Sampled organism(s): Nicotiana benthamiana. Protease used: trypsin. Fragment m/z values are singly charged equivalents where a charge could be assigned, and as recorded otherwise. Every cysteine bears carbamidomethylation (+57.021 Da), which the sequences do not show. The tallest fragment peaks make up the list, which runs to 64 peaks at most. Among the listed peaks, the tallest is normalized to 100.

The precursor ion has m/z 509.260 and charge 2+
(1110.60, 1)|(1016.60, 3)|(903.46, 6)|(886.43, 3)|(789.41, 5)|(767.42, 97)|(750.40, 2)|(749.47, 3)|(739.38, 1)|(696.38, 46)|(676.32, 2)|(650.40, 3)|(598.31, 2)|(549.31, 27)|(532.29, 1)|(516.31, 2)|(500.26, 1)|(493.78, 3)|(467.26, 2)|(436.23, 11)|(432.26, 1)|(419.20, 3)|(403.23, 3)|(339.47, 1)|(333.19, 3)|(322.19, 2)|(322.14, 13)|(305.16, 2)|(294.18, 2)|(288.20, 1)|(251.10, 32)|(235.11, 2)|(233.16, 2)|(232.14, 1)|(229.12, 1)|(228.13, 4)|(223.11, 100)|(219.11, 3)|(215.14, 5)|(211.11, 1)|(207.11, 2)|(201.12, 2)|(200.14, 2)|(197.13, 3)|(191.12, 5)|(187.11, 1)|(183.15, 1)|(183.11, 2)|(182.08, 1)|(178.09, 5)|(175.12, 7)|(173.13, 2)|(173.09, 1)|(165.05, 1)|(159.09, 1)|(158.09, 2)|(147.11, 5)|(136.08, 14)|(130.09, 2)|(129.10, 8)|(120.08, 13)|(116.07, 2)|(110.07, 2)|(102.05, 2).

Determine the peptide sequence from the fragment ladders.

Taking the precursor at m/z 509.260 with its charge of 2+, we get a neutral mass of 1016.505 Da.

y series from the C-terminal end, starting value H2O + H+ (19.018):
y1 175.12: +156.10 = R
y2 322.19: +147.07 = F
y3 436.23: +114.04 = N
y4 549.31: +113.08 = L/I
y5 696.38: +147.07 = F
y6 767.42: +71.04 = A
Remainder from the last y ion to MH+: 250.09 = a gap that may be S + Y (this step gives no order)

From the N-terminus, the b series, with one proton (1.007) as its origin:
b2 251.10: +250.09 = a gap that may be S + Y (this step gives no order)
b3 322.14: +71.04 = A

The steps fix <250.09>AFLNFR, where a mass stands for residues that they leave open. Any L could be I.

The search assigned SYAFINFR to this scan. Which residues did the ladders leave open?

The gap of 250.09 is SY, calculated 250.095.
Peptide mass: 1016.508 Da (calculated).

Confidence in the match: 99%
Fragment assignments:
120.08: imm. F
136.08: imm. Y
158.09: y1-NH3
175.12: y1
191.12: internal AF-CO
200.14: internal IN-CO
207.11: internal YA-CO
219.11: internal AF
223.11: a2
228.13: internal IN
235.11: internal YA
251.10: b2
305.16: y2-NH3
322.14: b3
322.19: y2
419.20: y3-NH3
436.23: y3
500.26: precursor-H2O++
532.29: y4-NH3
549.31: y4
696.38: y5
750.40: y6-NH3
767.42: y6